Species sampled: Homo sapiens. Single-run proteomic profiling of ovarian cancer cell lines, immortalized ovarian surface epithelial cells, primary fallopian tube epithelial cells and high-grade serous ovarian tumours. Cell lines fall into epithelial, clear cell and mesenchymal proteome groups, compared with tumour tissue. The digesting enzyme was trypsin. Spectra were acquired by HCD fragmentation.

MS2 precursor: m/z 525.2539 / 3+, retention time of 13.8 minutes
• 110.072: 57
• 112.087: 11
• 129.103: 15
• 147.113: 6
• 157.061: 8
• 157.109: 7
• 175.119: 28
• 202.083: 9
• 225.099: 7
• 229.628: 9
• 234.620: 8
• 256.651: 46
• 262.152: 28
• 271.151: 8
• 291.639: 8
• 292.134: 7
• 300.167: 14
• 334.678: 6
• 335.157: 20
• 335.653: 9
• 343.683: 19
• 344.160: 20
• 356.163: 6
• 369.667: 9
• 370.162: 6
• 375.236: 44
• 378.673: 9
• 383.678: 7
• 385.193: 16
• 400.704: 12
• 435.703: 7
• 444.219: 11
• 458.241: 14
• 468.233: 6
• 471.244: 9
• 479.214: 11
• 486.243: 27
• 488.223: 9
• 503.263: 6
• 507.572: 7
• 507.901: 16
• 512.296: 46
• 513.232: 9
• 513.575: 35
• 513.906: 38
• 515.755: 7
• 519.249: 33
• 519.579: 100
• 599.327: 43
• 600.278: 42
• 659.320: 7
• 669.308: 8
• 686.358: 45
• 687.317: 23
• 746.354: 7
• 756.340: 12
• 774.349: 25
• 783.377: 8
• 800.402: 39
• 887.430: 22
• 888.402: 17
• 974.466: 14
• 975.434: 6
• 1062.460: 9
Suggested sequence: RNNTNSSNSSHLSR 0.99
Mods: none; Precursor mass error: +2.9 ppm; Explained intensity: 77%; From protein: Semaphorin-6A (SEMA6A, Q9H2E6); Position in protein: 936-949; Taxon: Homo sapiens; Observed mass: 1572.740 Da; Residues whose order the peaks leave open: R1-N2
Fragment matches:
• 110.072: 57 [immonium H]
• 112.087: 11 [immonium R-NH3]
• 129.103: 15 [unknown]
• 147.113: 6 [unknown]
• 157.061: 8 [unknown]
• 157.109: 7 [y1-H2O]
• 175.119: 28 [y1]
• 202.083: 9 [int NS]
• 225.099: 7 [int SH]
• 229.628: 9 [unknown]
• 234.620: 8 [b4-H2O++]
• 256.651: 46 [y4++]
• 262.152: 28 [y2]
• 271.151: 8 [b2]
• 291.639: 8 [b5-H2O++]
• 292.134: 7 [b5-NH3++]
• 300.167: 14 [y5++]
• 334.678: 6 [y6-H2O++]
• 335.157: 20 [b6-H2O++]
• 335.653: 9 [b6-NH3++]
• 343.683: 19 [y6++]
• 344.160: 20 [b6++]
• 356.163: 6 [unknown]
• 369.667: 9 [unknown]
• 370.162: 6 [unknown]
• 375.236: 44 [y3]
• 378.673: 9 [b7-H2O++]
• 383.678: 7 [unknown]
• 385.193: 16 [b3]
• 400.704: 12 [y7++]
• 435.703: 7 [y8-NH3++]
• 444.219: 11 [y8++]
• 458.241: 14 [unknown]
• 468.233: 6 [b4-H2O]
• 471.244: 9 [unknown]
• 479.214: 11 [b9-H2O++]
• 486.243: 27 [b4]
• 488.223: 9 [unknown]
• 503.263: 6 [unknown]
• 507.572: 7 [unknown]
• 507.901: 16 [unknown]
• 512.296: 46 [y4]
• 513.232: 9 [unknown]
• 513.575: 35 [unknown]
• 513.906: 38 [unknown]
• 515.755: 7 [unknown]
• 519.249: 33 [prec-H2O+++]
• 519.579: 100 [prec-NH3+++]
• 599.327: 43 [y5]
• 600.278: 42 [unknown]
• 659.320: 7 [a6]
• 669.308: 8 [b6-H2O]
• 686.358: 45 [y6]
• 687.317: 23 [b6]
• 746.354: 7 [a7]
• 756.340: 12 [b7-H2O]
• 774.349: 25 [b7]
• 783.377: 8 [y7-NH3]
• 800.402: 39 [y7]
• 887.430: 22 [y8]
• 888.402: 17 [unknown]
• 974.466: 14 [y9]
• 975.434: 6 [b9]
• 1062.460: 9 [b10]